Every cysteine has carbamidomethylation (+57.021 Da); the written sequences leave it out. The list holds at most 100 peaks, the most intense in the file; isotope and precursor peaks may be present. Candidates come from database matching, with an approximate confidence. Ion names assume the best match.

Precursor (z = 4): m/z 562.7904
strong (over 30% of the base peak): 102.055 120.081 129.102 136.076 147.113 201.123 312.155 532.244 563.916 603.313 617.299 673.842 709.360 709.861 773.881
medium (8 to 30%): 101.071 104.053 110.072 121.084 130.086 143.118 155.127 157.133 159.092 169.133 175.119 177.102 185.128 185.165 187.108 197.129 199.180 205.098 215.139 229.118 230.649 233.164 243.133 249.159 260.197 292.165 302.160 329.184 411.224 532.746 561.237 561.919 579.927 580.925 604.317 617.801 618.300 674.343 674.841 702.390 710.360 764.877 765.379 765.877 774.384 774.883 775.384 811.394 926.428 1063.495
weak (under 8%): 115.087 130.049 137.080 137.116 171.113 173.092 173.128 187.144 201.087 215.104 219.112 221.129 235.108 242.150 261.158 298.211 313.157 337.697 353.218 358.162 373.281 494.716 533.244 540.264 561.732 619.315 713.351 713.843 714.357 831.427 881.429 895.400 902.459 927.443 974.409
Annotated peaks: 147.11 y1 | 260.20 y2 | 373.28 y3 | 187.14 y3++ | 811.39 y6 | 926.43 y7 | 1063.50 y8 | 532.24 y8++ | 617.30 y10++ | 673.84 y11++ | 709.36 y12++ | 773.88 y13++ | 292.17 b2 | 603.31 b5 | 302.16 b5++ | 831.43 b7 | 902.46 b8 | 129.10 y1-H2O | 130.09 y1-NH3 | 764.88 y13-H2O++ | 242.15 internal ALG | 312.16 internal PVD | 411.22 internal PVDV | 540.26 internal PVDVE | 102.06 imm(E) | 110.07 imm(H) | 136.08 imm(Y) | 137.08 imm(Y) M+1 | 313.16 internal PVD M+1 | 532.75 y8++ M+1 | 533.24 y8++ M+2 | 604.32 b5 M+1 | 617.80 y10++ M+1 | 618.30 y10++ M+2 | 674.34 y11++ M+1 | 674.84 y11++ M+2 | 709.86 y12++ M+1 | 710.36 y12++ M+2 | 765.38 y13-H2O++ M+1 | 765.88 y13-H2O++ M+2 | 774.38 y13++ M+1 | 774.88 y13++ M+2 | 775.38 y13++ M+3
Proposed peptides: {"YKPVDVEALGLHDYCDIIK": 0.99}
Modified residues: only the fixed ones; Molecular formula: C102H158N24O31S; Calculated monoisotopic mass: 2247.1246 Da; From protein: Bromodomain-containing protein 4 (BRD4, O60885); Residues: 377-395; Observed mass: 2247.132 Da; Order not fixed by the main ion series: Y1-K2, P3-D5, G10-L11, Y14-D16

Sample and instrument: Sample: Homo sapiens. The sample: material: prostate tissue (FFPE); method: Super-SILAC spike-in, Q Exactive; extract: whole cell protein extract, FASP, SAX fractionated. Which fragmentation method? HCD.